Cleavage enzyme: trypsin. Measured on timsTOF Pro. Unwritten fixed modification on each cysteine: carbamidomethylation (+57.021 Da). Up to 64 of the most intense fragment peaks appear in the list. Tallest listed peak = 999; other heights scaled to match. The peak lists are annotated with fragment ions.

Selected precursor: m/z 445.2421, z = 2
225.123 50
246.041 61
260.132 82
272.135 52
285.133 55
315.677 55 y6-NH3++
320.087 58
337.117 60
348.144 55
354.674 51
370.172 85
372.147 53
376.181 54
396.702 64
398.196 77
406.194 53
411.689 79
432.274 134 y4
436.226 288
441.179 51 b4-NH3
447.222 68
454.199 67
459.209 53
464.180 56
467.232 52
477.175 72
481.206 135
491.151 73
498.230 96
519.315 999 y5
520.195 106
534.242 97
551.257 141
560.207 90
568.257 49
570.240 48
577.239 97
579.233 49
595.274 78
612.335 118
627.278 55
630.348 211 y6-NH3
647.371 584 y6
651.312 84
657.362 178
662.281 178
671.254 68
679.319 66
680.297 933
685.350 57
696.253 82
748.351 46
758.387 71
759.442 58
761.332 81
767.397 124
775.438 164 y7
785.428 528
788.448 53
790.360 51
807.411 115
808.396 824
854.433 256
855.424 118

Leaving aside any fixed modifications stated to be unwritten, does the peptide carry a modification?
No modification to report.

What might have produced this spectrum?
#1 NQQSATLK - 0.98

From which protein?
Aerotolerance regulator BatA (BKM63_04765, A0A1J7BY15), residues 31 to 38 (other genes whose proteins hold it: 1).

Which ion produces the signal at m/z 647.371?
At m/z 647.371: y6, corresponding to the last 6 residues (QSATLK), charge 1+.

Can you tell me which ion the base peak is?
It is y5 at m/z 519.315: the last 5 residues (SATLK), charge 1+.

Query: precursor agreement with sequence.
The calculated m/z comes out at 445.2405, for an error of +3.5 ppm.